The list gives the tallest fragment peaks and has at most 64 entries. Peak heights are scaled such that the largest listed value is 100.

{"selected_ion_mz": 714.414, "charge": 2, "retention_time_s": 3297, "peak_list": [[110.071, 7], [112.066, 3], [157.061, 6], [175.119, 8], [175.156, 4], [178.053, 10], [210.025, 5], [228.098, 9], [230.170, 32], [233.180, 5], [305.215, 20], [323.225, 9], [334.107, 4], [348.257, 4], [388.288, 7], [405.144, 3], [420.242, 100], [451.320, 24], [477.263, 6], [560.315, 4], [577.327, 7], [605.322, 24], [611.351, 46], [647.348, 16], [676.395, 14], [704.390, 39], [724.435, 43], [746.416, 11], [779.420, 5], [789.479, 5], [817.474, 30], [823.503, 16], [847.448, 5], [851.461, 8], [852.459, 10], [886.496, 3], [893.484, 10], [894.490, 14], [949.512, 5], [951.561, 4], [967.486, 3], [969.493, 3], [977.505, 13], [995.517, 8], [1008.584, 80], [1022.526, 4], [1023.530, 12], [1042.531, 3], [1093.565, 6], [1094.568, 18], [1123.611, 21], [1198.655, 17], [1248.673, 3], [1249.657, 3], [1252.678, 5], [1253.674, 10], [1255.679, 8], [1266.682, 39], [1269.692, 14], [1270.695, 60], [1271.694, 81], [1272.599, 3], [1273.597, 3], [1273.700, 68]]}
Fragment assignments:
mz,ion
305.22,whole tag
420.24,b1
451.32,y1
477.26,b2
577.33,a3
605.32,b3
611.35,y2
676.40,a4
704.39,b4
724.44,y3
789.48,a5
817.47,b5
823.50,y4
949.51,a6
951.56,y5
977.51,b6
1008.58,y6
Candidates, best first: {"[TMTpro]-DGQVLC[Carbamidomethyl]K[TMTpro]": "99%"}
Chemical formula: C49[13C]14H108N12[15N]4O18S | Theoretical neutral mass: 1426.8099 Da | Share of listed intensity explained: 44% | Source protein: ACYPI005394 protein (ACYPI005394, C4WUV1) | Species: Acyrthosiphon pisum | Precursor neutral mass: 1426.813 Da | Order taken from the database: none

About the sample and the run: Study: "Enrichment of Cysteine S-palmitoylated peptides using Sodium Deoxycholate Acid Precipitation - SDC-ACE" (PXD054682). Species in the dataset: Acyrthosiphon pisum and Mus musculus. Conditions of this sample: material: tissue membrane protein fraction (pooled TMT mix of six tissues); tmt channels: kidney, heart, brain, liver, brown adipose tissue, white adipose tissue (2 replicates each), tissue mixture; extract: SDC-ACE enriched de-palmitoylated peptides; method: TMTpro labelling, high pH RP fractionation, Orbitrap Exploris 480, HCD; fraction: high pH fraction 04. Cleavage enzyme: trypsin. Fragmentation was carried out by HCD.